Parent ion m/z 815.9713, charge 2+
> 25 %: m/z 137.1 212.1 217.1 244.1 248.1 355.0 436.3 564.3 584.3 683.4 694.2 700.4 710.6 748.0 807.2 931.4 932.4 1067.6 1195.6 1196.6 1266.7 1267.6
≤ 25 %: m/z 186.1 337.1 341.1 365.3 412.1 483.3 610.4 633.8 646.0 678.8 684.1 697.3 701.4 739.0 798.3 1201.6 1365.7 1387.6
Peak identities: 212.1 is y2, 341.1 is y3, 412.1 is y4, 483.3 is y5, 584.3 is y6, 697.3 is y7, 931.4 is y9, 1067.6 is y10, 1195.6 is y12, 1266.7 is y13, 633.8 is y13++, 1365.7 is y14, 748.0 is y15++, 365.3 is b3, 436.3 is b4, 564.3 is b6, 700.4 is b7, 610.4 is b12++, 646.0 is b13++, 710.6 is b14++, 137.1 is y1-H2O, 248.1 is b2-H2O, 1201.6 is b12-H2O, 337.1 is a3, 683.4 is b7-NH3 or y14++, 739.0 is b15++ or y15-H2O++, 807.2 is precursor-H2O++, 701.4 is b7 isotope, 932.4 is y9 isotope, 1196.6 is y12 isotope, 1267.6 is y13 isotope
Top candidate: K[+8.0142]EVAGAK[+8.0142]PHITAAEGK[+8.0142] [very high]
Elemental formula: C52[13C]18H119N15[15N]6O22 | Explained intensity: 80% | Cleavages seen: 12 of 15 | Source protein: MICOS complex subunit MIC60 (IMMT, Q16891) | Protein's organism: Homo sapiens | Observed mass: 1629.928 Da

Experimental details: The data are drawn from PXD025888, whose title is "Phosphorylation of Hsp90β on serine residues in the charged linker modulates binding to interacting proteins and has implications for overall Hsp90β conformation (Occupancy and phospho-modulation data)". The biological material was derived from Homo sapiens. Instrument: Orbitrap Fusion. The fragment scans are low resolution (about ±0.5 m/z).